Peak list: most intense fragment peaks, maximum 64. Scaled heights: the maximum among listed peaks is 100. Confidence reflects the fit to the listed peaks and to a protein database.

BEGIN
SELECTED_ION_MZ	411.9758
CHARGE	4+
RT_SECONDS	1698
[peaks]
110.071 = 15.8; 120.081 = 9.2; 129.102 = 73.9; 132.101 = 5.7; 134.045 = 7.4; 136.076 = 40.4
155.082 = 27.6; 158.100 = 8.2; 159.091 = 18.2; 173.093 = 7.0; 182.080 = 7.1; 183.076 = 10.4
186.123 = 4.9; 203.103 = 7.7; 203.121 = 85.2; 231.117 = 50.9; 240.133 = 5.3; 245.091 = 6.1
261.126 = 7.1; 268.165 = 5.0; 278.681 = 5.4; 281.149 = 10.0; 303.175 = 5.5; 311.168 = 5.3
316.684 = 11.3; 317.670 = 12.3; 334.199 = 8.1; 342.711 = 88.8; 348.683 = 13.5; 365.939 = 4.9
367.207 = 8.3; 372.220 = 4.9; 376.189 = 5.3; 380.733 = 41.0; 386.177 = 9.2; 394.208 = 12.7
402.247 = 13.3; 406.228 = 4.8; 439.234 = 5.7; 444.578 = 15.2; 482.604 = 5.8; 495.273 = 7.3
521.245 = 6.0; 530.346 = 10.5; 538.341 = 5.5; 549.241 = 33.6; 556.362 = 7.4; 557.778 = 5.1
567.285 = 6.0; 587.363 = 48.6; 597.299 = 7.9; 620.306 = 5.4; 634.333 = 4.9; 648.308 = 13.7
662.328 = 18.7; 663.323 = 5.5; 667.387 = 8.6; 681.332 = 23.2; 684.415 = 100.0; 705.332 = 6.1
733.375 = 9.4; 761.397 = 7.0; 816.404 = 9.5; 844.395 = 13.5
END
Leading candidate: EAIDRNYVPGKVRQ (prob. 0.99)
Explained intensity: 42%
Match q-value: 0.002
Species: Homo sapiens
Neutral mass: 1643.874 Da
Order taken from the database: E1-I3, D4-V8, R13-Q14
Ion assignments: 684.42 y(6), 342.71 y(6)++, 587.36 y(5), 136.08 imm. Y, 549.24 DRNY internal, 681.33 b(6)-H2O, 444.58 y(11)+++, 844.40 b(7)-H2O, 402.25 y(3), 530.35 y(4), 183.08 b(2)-H2O, 386.18 DRN internal, 667.39 y(6)-NH3, 334.20 y(6)-NH3++, 173.09 a(2), 567.29 b(5)-H2O, 303.18 y(2)

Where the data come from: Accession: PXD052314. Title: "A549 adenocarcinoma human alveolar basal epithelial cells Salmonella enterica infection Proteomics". Species in the dataset: Escherichia coli and Homo sapiens. The sample: strain: A549; material: cells. Which protease was used? None; the peptides were measured undigested. Instrument and fragmentation method: Orbitrap Exploris 480, HCD.